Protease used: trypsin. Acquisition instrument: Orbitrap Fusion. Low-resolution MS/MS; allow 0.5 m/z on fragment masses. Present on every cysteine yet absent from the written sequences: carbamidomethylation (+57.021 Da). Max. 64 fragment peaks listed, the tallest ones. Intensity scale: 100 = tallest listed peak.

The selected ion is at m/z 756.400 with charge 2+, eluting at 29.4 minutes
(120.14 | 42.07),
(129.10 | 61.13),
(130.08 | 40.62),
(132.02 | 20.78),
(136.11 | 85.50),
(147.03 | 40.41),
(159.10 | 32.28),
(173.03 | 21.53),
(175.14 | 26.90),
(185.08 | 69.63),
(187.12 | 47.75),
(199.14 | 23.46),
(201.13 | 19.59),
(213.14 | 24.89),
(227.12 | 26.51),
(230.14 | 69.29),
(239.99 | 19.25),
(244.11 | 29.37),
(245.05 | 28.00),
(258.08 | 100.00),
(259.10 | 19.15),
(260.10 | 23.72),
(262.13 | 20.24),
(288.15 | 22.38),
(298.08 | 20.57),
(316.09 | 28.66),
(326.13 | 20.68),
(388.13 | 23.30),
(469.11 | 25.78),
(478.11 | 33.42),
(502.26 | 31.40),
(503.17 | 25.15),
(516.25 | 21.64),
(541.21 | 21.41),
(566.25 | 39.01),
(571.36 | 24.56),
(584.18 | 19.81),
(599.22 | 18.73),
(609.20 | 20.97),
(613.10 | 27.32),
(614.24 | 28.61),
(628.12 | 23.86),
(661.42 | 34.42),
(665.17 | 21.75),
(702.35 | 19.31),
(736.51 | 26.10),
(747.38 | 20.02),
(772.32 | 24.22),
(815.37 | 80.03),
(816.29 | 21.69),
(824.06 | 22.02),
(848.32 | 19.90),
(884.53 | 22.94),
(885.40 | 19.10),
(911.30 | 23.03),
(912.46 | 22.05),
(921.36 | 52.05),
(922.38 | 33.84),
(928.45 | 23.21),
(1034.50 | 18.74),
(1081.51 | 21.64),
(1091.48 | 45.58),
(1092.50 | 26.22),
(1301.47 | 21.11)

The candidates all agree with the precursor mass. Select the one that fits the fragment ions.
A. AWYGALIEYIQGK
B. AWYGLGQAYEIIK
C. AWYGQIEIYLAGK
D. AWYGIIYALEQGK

AWYGLGQAYEIIK (B). Counting the matched b and y ions gives 6 for A, 11 for B, 8 for C and 7 for D.

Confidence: 99%
Fragment matches: y1-H2O at 129.10, immonium Y at 136.11, y1 at 147.03, immonium W at 159.10, a2 at 230.14, b2-H2O at 239.99, b2 at 258.08, y2 at 260.10, b4 at 478.11, y4 at 502.26, y5 at 665.17, p-H2O²⁺ at 747.38, y8 at 921.36, y8 M+1 at 922.38, y9 at 1034.50, y10 at 1091.48, y10 M+1 at 1092.50